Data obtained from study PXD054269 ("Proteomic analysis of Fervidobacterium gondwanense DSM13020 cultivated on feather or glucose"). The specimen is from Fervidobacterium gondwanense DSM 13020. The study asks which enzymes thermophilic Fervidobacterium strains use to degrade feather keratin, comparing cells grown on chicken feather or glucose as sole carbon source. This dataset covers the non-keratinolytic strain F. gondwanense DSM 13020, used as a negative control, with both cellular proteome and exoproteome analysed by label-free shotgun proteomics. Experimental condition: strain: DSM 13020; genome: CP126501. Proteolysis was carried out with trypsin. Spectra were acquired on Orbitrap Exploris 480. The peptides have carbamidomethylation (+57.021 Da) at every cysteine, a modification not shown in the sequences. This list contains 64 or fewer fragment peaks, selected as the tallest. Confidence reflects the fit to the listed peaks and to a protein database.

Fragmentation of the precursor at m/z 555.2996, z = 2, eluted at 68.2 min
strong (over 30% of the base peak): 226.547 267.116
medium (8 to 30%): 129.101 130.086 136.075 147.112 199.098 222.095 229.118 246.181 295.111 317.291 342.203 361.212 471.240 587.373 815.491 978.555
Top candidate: MYVEIIDVK [99%]
PTMs: none; Molecular formula: C51H84N10O15S; Share of listed intensity explained: 62%; Protein match: Enolase (eno, A0A1M7RZQ5)
Annotated peaks: 129.101 -> y1-H2O | 130.086 -> y1-NH3 | 136.075 -> Y immonium | 147.112 -> y1 | 229.118 -> int VE | 246.181 -> y2 | 267.116 -> a2 | 295.111 -> b2 | 342.203 -> int VEI | 361.212 -> y3 | 587.373 -> y5 | 815.491 -> y7 | 978.555 -> y8